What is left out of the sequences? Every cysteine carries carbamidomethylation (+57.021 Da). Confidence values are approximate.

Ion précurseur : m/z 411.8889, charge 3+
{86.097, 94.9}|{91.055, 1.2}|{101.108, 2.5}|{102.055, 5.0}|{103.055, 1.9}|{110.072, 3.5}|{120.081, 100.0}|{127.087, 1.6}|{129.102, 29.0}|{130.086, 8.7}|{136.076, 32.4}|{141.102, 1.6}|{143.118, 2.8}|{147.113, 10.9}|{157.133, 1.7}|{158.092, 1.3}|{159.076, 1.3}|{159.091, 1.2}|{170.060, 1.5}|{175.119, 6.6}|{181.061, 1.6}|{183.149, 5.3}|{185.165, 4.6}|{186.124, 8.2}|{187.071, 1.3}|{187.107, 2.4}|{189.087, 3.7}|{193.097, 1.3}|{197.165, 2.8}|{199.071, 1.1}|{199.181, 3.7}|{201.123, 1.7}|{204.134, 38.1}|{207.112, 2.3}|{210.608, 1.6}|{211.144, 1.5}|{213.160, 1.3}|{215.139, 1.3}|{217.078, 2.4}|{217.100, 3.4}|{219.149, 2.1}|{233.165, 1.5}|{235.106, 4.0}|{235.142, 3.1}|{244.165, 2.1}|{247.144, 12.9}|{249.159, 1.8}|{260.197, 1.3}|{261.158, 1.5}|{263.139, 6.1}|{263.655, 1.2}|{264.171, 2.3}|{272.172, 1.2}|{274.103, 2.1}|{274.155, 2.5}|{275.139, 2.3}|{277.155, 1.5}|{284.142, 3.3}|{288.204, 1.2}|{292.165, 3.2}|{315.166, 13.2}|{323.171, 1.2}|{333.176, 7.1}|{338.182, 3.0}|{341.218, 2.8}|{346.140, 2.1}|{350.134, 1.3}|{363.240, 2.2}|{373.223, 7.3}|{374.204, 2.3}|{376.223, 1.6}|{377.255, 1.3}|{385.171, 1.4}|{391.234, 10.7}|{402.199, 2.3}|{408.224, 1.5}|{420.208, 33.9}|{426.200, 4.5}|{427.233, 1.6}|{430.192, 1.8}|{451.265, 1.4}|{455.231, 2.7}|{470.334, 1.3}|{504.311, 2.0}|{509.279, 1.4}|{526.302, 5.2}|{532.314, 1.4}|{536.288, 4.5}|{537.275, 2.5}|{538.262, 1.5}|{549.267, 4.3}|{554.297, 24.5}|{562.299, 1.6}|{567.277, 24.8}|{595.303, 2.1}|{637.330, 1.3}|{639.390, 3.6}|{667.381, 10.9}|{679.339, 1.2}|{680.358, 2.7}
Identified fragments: {"F immonium": 120.081, "L/I immonium": 86.097, "y_2": 204.134, "y_4": 420.208, "Y immonium": 136.076, "y_1-H2O": 129.102, "y_5": 567.277, "b_4": 554.297, "y_3-H2O": 315.166, "b_5": 667.381, "y_1": 147.113, "b_3": 391.234, "y_1-NH3": 130.086, "y_2-H2O": 186.124, "b_3-H2O": 373.223, "y_3": 333.176, "internal YV": 263.139, "a_4": 526.302, "E immonium": 102.055, "internal YVY": 426.200, "b_4-H2O": 536.288, "y_5-H2O": 549.267, "internal FS": 235.106, "a_5": 639.390, "y_5²⁺": 284.142, "b_2": 292.165, "internal YV-CO": 235.142, "y_6": 680.358, "b_2-H2O": 274.155, "b_4-NH3": 537.275, "a_1": 101.108, "y_2-NH3": 187.107, "internal FS-CO": 207.112, "b_2-NH3": 275.139, "y_4-H2O": 402.199, "a_2": 264.171, "b_3-NH3": 374.204, "a_3": 363.240, "internal SEG": 274.103, "internal YL-CO": 249.159, "y_4²⁺": 210.608, "internal VYL": 376.223, "internal LF-CO": 233.165, "internal YL": 277.155, "internal LF": 261.158, "internal EG": 187.071, "internal EG-CO": 159.076}
Suggested sequence: KYVYLFSEGK (0.99)
Elemental formula: C60H88N12O16 | Monoisotopic mass: 1232.6441 Da | Precursor error: +0.6 ppm | Cleavages seen: 8 of 9 | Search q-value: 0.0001 | Residues the ladder does not order: K1-Y2

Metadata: Material from Moorella thermoacetica ATCC 39073 was analysed. For digestion, trypsin was used. Recorded with HCD fragmentation (instrument: Exactive Plus).